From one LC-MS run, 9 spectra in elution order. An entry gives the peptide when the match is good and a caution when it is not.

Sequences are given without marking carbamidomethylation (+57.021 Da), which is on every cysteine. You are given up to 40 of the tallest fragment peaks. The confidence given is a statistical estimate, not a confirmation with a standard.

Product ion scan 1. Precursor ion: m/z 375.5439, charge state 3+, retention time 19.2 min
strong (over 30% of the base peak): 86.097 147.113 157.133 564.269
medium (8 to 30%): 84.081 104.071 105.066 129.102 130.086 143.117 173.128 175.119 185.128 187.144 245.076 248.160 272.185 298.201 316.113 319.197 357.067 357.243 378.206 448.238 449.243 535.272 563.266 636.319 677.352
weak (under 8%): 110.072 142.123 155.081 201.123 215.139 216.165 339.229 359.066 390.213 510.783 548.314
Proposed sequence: SQLQDLHRK
Chance of being right: 55%
Next best: SLQQDLHRK - 5%
Fragment matches, assuming the first:
ion	m/z
immonium K-NH3	84.081
immonium L/I	86.097
immonium H	110.072
y1-H2O	129.102
y1-NH3	130.086
y1	147.113
y6-NH3^2+	390.213
y8-NH3^2+	510.783

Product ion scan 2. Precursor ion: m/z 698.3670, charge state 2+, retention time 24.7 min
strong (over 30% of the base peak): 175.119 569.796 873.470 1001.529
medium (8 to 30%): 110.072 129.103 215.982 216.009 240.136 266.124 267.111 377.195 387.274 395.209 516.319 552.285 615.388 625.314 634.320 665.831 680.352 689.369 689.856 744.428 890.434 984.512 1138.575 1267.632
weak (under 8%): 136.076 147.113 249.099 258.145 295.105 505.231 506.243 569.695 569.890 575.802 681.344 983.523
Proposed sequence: KEHQEEVEVLR
Chance of being right: 99%
Next best: none close
Theoretical neutral mass: 1394.7154 Da
Fragment matches:
ion	m/z
immonium H	110.072
y1	175.119
b2-H2O	240.136
int. EH-H2O	249.099
b2	258.145
int. HQ	266.124
int. EH	267.111
b3-H2O	377.195
y3	387.274
b3	395.209
b8^2+	505.231
b4-NH3	506.243
y4	516.319
y9^2+	569.796
y5	615.388
y10-H2O^2+	625.314
y10^2+	634.320
parent-H2O^2+	689.369
parent-NH3^2+	689.856
y6	744.428
y7	873.470
y8-H2O	983.523
y8-NH3	984.512
y8	1001.529
y9	1138.575
y10	1267.632

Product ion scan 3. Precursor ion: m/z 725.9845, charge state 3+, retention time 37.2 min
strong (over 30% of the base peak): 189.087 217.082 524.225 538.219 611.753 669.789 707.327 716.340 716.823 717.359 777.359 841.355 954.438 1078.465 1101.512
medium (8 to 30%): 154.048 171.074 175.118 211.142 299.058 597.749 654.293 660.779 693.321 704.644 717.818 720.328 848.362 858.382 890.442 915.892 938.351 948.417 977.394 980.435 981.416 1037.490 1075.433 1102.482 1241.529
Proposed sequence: SEEDGKEYHFISTEEM(ox)TK
Chance of being right: 60%
Next best: none close
Fragment matches:
ion	m/z
a2	189.087
b2	217.082
b9^2+	538.219
b10^2+	611.753
y7-CH4SO	777.359
y7	841.355
y8-CH4SO	890.442
y8	954.438
y16^2+	980.435
b9	1075.433
y9	1101.512

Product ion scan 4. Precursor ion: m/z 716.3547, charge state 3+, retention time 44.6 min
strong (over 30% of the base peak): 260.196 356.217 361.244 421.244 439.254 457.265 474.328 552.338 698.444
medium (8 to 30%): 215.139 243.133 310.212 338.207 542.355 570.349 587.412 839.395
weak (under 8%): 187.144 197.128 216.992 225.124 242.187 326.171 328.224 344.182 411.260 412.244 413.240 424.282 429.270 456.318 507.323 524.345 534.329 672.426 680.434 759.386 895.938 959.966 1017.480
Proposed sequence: LDGALCSYTEKDKQSYLR
Chance of being right: 90%
Next best: none close
Theoretical neutral mass: 2146.0365 Da
Fragment matches:
ion	m/z
y12^2+	759.386
y13^2+	839.395
y14^2+	895.938
y16^2+	959.966
y17^2+	1017.480

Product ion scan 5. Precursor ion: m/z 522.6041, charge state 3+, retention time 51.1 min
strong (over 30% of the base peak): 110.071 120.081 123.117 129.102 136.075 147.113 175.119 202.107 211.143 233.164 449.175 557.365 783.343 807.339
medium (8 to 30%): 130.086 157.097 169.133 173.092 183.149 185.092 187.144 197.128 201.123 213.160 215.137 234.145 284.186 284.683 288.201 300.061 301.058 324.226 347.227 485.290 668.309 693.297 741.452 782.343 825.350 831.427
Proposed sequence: EAEHPFNPSPLLSK
Chance of being right: 90%
Next best: none close
Theoretical neutral mass: 1564.7886 Da
Fragment matches:
ion	m/z
immonium H	110.071
immonium F	120.081
y1-H2O	129.102
y1-NH3	130.086
y1	147.113
a2	173.092
y2	234.145
int. PLL	324.226
y3	347.227
b4-H2O	449.175
y5	557.365
b6-H2O	693.297
y7	741.452
b7-H2O	807.339
b7	825.350

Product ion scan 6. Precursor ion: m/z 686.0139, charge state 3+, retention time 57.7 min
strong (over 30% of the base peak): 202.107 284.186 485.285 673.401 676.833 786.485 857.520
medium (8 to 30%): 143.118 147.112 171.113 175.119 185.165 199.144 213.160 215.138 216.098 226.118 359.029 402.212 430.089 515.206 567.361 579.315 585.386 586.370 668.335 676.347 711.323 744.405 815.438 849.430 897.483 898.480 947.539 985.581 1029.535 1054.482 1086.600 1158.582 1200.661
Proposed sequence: SPSDQPVPQASISDAGALTSK
Chance of being right: 60%
Next best: none close
Fragment matches:
ion	m/z
y1	147.112
b5	515.206
b7	711.323
y9	849.430
Likely interfering peptide: AVNTQALSGAGILR/2 at m/z 685.89, with b2 171.113, y1 175.119, y6 586.370, y7 673.401, y8 786.485, y9 857.520, y10 985.581

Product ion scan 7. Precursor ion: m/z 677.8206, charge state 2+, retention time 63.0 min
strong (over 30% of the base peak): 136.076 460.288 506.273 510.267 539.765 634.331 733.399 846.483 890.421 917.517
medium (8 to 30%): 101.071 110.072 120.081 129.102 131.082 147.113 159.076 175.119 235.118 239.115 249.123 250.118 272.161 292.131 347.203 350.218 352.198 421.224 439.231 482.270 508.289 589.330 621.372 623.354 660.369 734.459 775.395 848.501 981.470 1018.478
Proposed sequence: EFPPCSIDVYK
Chance of being right: 90%
Next best: none close
Theoretical neutral mass: 1353.6275 Da
Fragment matches:
ion	m/z
immonium F	120.081
y1-H2O	129.102
immonium Y	136.076
y1	147.113
a2	249.123
y9^2+	539.765
y8	981.470
Likely interfering peptide: SAIVHLINYQDDAELATR/3 at m/z 677.02, with b2 159.076, y1 175.119, b3 272.161, y3 347.203, y4 460.288, b5 508.289, y5 589.330, b6 621.372, y6 660.369, b7 734.459, y7 775.395, b8 848.501, y8 890.421, y9 1018.478

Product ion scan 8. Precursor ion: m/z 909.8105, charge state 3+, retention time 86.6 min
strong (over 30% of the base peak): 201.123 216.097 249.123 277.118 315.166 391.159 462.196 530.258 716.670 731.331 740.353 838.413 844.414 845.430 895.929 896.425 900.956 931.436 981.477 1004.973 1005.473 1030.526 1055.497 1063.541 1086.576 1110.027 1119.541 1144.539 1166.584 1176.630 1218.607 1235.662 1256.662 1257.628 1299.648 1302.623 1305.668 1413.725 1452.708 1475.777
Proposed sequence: SQVQLLALDGHLYAVGGECLLSVER
Chance of being right: 90%
Next best: none close
Theoretical neutral mass: 2726.4062 Da
Fragment matches:
ion	m/z
b2	216.097
b3	315.166
y10	1119.541
y11	1218.607
y23^2+	1256.662
y13	1452.708

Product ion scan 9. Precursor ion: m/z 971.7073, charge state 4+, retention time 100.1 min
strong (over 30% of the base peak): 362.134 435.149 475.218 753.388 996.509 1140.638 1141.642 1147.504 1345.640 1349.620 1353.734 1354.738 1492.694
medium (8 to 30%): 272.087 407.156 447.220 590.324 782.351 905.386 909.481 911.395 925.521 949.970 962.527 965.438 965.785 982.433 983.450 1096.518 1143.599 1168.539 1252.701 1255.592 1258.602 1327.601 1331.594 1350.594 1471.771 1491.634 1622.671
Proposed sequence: LDNVTQVDAASVYTLPAGADFLMCYSVAEGYYSHR
Chance of being right: 60%
Next best: none close
Fragment matches:
ion	m/z
int. ADFL	447.220
b7-NH3	753.388
y6	782.351
y7	911.395
y8	982.433
b11-H2O	1096.518
y20^2+	1147.504
y10	1168.539
y23-NH3^2+	1327.601
y11	1331.594
y12	1491.634
y13	1622.671

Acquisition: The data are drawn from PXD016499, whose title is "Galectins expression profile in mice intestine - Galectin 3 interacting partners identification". Species sampled: Mus musculus. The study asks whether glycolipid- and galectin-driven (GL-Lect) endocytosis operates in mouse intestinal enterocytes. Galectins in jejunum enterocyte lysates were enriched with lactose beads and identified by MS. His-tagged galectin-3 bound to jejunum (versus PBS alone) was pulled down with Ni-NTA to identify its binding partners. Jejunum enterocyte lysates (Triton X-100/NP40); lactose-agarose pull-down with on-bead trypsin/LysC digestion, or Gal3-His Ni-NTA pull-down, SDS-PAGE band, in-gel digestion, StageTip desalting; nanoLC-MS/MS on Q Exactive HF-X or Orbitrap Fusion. The protein sample was treated with trypsin for digestion. Precursor fragmentation: HCD.